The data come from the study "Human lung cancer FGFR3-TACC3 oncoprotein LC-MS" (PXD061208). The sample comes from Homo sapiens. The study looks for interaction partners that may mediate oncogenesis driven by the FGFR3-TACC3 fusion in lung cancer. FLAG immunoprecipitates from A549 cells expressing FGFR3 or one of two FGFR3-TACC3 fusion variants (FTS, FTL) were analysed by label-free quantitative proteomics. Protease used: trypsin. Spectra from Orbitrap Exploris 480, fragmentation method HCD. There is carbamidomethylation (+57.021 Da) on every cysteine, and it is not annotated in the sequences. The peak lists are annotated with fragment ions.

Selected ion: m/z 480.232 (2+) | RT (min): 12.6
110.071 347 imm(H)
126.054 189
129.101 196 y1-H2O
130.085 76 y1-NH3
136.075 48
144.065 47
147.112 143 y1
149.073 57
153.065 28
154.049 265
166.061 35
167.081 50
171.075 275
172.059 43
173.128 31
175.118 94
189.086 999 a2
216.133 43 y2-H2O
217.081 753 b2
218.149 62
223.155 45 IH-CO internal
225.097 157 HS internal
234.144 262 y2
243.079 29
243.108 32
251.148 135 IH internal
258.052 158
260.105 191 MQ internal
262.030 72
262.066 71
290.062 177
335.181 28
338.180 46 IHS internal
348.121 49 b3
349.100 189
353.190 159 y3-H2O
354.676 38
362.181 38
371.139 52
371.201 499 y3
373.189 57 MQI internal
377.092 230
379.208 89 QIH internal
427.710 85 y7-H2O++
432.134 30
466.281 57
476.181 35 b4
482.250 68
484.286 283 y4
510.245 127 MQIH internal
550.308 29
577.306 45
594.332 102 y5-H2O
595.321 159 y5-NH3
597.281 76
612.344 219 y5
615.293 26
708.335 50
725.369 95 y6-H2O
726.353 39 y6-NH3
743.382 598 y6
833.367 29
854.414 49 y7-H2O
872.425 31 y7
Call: SEMQIHSK 0.99
Mods: none
Monoisotopic mass: 958.4542 Da
Bonds covered: 7 of 7
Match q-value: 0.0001
Observed mass: 958.449 Da
Order not fixed by the main ion series: none